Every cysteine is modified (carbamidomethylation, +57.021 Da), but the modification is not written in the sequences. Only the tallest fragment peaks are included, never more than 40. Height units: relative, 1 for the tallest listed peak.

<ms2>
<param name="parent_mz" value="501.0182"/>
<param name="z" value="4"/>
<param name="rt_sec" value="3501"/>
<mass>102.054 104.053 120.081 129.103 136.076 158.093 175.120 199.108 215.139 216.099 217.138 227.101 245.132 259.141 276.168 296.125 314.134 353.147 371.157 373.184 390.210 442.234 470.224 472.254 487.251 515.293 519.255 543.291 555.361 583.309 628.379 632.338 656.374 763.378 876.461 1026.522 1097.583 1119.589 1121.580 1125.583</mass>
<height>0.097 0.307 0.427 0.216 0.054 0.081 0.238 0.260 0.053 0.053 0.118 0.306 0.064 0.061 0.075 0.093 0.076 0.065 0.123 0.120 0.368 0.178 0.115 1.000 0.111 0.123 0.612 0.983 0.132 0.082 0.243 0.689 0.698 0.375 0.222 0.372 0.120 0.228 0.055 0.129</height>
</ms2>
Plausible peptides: {"SRIDALPESGVLMLENTR": "99%"}
Chemical formula: C84H145N25O29S; Monoisotopic mass: 2000.0361 Da; Precursor error: +3.8 ppm; Explained intensity: 80%; From protein: Phosphoglycerate kinase (pgk, A0A0B7GTT2); Residues: 119-136; Residues the ladder does not order: S1-D4, P7-E8, S9-G10
Peak annotations: 102.054 imm(E) | 104.053 imm(M) | 158.093 y1-NH3 | 175.120 y1 | 216.099 int NT | 217.138 int LM-CO | 245.132 int LM | 259.141 y2-NH3 | 276.168 y2 | 296.125 int PES-H2O | 314.134 int PES | 371.157 int PESG | 373.184 y3-NH3 | 390.210 y3 | 470.224 int PESGV | 472.254 b4 | 515.293 a5 | 519.255 y4 | 543.291 b5 | 583.309 int PESGVL | 628.379 a6 | 632.338 y5 | 656.374 b6 | 763.378 y6 | 876.461 y7 | 1026.522 b10 | 1119.589 y10 | 1125.583 b11

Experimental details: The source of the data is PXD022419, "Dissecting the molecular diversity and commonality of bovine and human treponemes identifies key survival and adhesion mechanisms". The sample: material: cell pellet. Peptides were generated by digestion with trypsin. MS/MS acquired on Q Exactive.